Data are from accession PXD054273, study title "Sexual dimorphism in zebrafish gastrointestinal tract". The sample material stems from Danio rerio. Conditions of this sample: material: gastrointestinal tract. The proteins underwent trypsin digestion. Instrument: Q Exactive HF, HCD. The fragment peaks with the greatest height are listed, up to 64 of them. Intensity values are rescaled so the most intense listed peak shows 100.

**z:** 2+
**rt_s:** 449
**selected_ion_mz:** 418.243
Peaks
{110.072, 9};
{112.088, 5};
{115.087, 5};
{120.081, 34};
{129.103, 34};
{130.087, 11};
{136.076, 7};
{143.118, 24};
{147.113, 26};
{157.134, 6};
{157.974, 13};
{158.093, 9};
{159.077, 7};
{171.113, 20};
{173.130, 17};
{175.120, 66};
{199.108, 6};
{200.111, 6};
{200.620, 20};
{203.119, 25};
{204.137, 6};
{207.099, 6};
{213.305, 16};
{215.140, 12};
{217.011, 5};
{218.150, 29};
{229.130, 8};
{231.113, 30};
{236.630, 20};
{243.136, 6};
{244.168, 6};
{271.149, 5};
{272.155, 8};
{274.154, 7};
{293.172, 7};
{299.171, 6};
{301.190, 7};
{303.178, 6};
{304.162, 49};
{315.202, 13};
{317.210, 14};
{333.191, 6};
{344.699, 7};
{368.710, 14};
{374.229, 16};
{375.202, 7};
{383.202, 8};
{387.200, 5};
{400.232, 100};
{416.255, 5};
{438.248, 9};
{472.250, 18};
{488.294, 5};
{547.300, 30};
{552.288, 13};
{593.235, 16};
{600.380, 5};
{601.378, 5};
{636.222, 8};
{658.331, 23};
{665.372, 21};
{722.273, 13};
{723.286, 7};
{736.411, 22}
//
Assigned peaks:
110.072  imm(H)
129.103  y1-H2O
130.087  y1-NH3
143.118  a2
147.113  y1
171.113  b2
244.168  y2
301.190  y3
333.191  y6++
368.710  y7++
438.248  y4
552.288  y5
665.372  y6
736.411  y7
Candidate: VALNHGPK
Confidence: 99%
Share of listed intensity explained: 23% | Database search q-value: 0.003 | Protein: Transmembrane 4 L six family member 4 (tm4sf4, Q6DBQ4) | Neutral mass: 834.471 Da | Stretches of unproven order: none